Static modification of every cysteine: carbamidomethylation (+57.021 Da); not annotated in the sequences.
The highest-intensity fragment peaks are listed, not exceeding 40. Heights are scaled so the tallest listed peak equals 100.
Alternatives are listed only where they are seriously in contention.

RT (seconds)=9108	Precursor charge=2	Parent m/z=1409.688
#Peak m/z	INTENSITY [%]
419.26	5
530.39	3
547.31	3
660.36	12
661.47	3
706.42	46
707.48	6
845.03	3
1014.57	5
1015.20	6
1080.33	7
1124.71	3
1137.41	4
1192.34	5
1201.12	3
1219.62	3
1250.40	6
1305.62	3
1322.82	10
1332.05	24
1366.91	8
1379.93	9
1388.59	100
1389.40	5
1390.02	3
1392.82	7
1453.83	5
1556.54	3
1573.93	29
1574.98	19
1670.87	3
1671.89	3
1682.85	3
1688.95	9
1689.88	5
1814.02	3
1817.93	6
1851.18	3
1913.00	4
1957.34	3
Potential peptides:
1) (carb)-LYVQIMPLEDANTYRFDPFDVTK [strong, 85%]
PTMs: carbamylation on the N-terminus
Calculated mass: 2817.3684 Da
Explained intensity: 82%
Bonds covered: 13 of 22
Protein: Vegetative catalase (katA, P26901)
Taxon: Bacillus subtilis
Observed mass: 2817.361 Da
Order not fixed by the main ion series: P7-L8, A11-N12, T13-Y14, F16-D17, P18-K23
Marked peaks:
1388.59 y11
706.42 y6
1573.93 y13
1332.05 y22++
1574.98 y13 isotope
660.36 b5
1322.82 y22-H2O++
1688.95 y14
1080.33 y18++
1817.93 y15
707.48 y6 isotope
1250.40 y21++
1389.40 y11 isotope
419.26 b3
1689.88 y14 isotope
1014.57 y17++
1913.00 y16-H2O
547.31 b4
661.47 b5 isotope
845.03 y14++
1124.71 y9
530.39 b4-NH3
1851.18 b15
1670.87 y14-H2O

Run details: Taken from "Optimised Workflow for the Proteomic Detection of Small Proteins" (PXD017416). Taxonomy: Bacillus subtilis subsp. subtilis str. 168. Experimental condition: strain: 168 trp+; material: cells; extract: Lys-C digest; method: LTQ Orbitrap Elite, CID. Fragmented using CID. Fragment masses are of low resolution, good to about 0.5 m/z.